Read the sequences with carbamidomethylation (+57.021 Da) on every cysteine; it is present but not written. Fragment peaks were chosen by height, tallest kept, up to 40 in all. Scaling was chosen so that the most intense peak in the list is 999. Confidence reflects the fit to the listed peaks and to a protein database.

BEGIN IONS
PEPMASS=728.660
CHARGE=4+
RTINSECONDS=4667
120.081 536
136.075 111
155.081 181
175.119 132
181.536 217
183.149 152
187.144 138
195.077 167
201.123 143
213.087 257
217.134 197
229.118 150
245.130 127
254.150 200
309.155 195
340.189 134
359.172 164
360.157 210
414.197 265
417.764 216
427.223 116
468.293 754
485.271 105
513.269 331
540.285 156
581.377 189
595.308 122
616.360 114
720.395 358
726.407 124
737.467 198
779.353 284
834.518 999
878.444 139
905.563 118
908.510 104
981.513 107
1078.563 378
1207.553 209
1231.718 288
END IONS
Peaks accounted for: 175.119 y1, 468.293 y4, 581.377 y5, 737.467 y7, 834.518 y8, 417.764 y8++, 905.563 y9, 1231.718 y13, 616.360 y13++, 229.118 b2, 414.197 b5, 513.269 b6, 201.123 a2, 485.271 a6, 155.081 internal PG, 254.150 internal PGV, 340.189 internal PLE
Proposed sequence: VEGGAVPLESSVLVTIEPAGTAPGVIPPVR
ID confidence: 90%
Modified residues: none; Formula: C131H219N33O41; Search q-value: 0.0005; Taxon: Mus musculus; Measured neutral mass: 2910.611 Da; Order not shown by the fragments: V1-E2, G3-A5, P7-E17, P18-T21, G24-V25, P27-V29

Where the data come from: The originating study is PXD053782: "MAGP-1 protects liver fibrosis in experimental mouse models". The sample was obtained from Mus musculus. Sample conditions: material: liver extracellular matrix scaffold; genotype: wild type (Mfap2+/+ littermate); treatment: carbon tetrachloride (CCl4) injection; time: 8 weeks of CCl4; extract: decellularized insoluble matrix, in-solution digest. The proteins underwent trypsin digestion. Acquisition: HCD on LTQ Orbitrap Elite.